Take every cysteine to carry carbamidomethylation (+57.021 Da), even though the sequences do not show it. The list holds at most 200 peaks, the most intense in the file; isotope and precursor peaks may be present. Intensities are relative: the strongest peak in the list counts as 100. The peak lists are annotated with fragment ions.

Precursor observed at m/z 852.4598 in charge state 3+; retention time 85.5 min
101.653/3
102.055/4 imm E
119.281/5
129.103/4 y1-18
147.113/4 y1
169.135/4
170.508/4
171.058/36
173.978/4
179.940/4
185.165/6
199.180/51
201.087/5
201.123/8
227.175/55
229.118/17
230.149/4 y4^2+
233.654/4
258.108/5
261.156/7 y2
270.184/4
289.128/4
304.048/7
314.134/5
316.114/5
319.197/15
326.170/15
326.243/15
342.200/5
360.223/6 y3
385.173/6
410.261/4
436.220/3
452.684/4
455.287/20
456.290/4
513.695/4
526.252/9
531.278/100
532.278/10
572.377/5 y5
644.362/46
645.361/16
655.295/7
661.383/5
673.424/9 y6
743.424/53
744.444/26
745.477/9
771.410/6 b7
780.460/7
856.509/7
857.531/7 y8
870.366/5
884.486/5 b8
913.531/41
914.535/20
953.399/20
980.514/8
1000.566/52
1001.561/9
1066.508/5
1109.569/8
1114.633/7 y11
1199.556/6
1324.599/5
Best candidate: N(+0.98)GKPM(+15.99)LIIAEDLEGEALATIVVNK
Conf.: 45%
Alternative assignments: something else 55%
Neutral mass: 2554.358 Da

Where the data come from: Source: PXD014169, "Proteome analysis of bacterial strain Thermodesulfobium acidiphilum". Organism(s): Thermodesulfobium acidiphilum. Sample details: run type: fraction series; strain: 3127-1; material: cells; extract: tryptic peptides, SCX fractionated. Protease used: trypsin. Spectra were acquired by HCD fragmentation; the instrument was Q Exactive.